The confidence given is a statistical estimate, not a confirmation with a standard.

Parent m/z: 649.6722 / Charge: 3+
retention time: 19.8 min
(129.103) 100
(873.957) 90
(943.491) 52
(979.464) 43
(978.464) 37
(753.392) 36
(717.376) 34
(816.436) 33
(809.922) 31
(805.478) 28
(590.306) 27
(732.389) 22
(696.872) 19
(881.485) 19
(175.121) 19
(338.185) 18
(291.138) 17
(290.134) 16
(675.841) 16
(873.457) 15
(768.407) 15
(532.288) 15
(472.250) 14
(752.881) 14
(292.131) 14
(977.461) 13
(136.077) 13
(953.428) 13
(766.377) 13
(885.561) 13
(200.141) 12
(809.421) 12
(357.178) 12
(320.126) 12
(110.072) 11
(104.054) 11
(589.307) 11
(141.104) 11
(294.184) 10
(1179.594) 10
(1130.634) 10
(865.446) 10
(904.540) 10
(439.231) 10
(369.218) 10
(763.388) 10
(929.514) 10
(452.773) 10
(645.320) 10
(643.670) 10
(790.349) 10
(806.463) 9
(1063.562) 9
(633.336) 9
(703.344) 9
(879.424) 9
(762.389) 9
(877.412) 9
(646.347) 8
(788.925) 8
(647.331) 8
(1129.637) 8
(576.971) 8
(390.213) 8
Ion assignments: 175.121: y1, 369.218: y6++, 1179.594: y10, 590.306: y10++, 647.331: y11++, 675.841: y12++, 732.389: y13++, 788.925: y14++, 768.407: b9, 865.446: b10, 806.463: y7-H2O, 977.461: b11-NH3, 643.670: precursor-H2O+++, 136.077: imm Y
Possible peptides: {"AGGNAIIGNPEESKYGLTR": "high, 90%"}
Mods: none; Formula: C83H135N25O29; Calculated mass: 1945.9858 Da; Mass error: +4.6 ppm; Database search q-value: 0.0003; Source protein: Diaminopimelate decarboxylase (lysA, A0A8S0XAF5); Measured neutral mass: 1945.995 Da; Order not fixed by the main ion series: A1-A5, E11-S13, K14-T18

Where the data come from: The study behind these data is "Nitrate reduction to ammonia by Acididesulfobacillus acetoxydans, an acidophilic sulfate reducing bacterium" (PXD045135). This sample is of Acididesulfobacillus acetoxydans origin. Sample details: strain: DSM 29876; material: cells; medium: anoxic basal medium with glycerol and yeast extract; time: mid-exponential phase; treatment: nitrate as electron acceptor (20 mM nitrate). The peptides come from proteins digested with trypsin. Fragmentation by HCD; spectra measured on Orbitrap Exploris 480.